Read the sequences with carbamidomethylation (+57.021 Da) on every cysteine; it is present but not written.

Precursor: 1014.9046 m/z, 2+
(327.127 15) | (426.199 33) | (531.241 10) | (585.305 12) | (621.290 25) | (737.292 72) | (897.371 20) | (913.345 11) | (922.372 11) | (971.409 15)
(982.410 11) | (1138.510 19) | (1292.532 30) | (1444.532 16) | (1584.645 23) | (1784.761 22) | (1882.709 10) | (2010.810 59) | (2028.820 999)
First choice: GEFKCDPHEATCYDDGK (prob. 90%)
Modified residues: only the fixed ones | Mass error: -2.1 ppm | Explained intensity: 80% | Bonds covered: 4 of 16 | Taxon: Homo sapiens | Residues the ladder does not order: G1-D6, P7-H8, E9-D15
Peak labels:
737.292: b6
913.345: b15++
971.409: b8
1292.532: y11
1882.709: b16
2028.820: prec

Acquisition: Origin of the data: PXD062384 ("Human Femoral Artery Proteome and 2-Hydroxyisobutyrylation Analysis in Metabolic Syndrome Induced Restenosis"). The material is from Homo sapiens. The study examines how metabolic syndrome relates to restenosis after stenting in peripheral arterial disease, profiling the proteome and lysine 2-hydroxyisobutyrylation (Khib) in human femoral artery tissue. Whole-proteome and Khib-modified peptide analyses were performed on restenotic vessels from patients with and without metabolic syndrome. Digestion protease: trypsin. Mass spectrometer used: timsTOF Pro. Note that fragments of known charge are reported as if singly charged.